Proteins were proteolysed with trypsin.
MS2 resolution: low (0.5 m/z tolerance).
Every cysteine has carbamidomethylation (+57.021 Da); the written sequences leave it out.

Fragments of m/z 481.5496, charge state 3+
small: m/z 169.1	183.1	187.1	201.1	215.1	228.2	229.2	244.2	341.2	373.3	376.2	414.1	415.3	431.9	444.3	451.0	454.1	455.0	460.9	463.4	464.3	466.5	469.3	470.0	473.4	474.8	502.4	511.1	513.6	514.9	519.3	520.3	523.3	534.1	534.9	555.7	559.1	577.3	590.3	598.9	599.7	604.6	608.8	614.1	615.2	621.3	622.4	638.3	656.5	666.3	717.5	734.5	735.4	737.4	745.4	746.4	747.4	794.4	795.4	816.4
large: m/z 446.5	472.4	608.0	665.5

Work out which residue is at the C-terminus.
It is arginine (R).

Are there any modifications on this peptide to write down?
Yes - oxidation on M6.

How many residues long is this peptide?
Its length is 11 residues.

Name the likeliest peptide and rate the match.
LDWKDM(+15.99)DFSNR
Match probability: 99%
Close rivals: nothing close

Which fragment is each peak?
y9^2+ = 608.0; y10^2+ = 665.5; b2 = 229.2; y3 = 376.2; b7^2+ = 460.9; y8^2+ = 514.9; a2 = 201.1; y4 = 523.3; y5 = 638.3

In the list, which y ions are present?
y3, y4, y5, y8, y9 and y10.

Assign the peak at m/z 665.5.
m/z 665.5 is due to y10^2+, that is, the last 10 residues (DWKDMDFSNR), charge 2+.

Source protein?
glycine dehydrogenase (aminomethyl-transferring) (CGI_10021361, K1RG52), residues 263 to 273 (not unique: other genes encoding it, 2).

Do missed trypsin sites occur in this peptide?
Yes; the enzyme missed 1, after K4.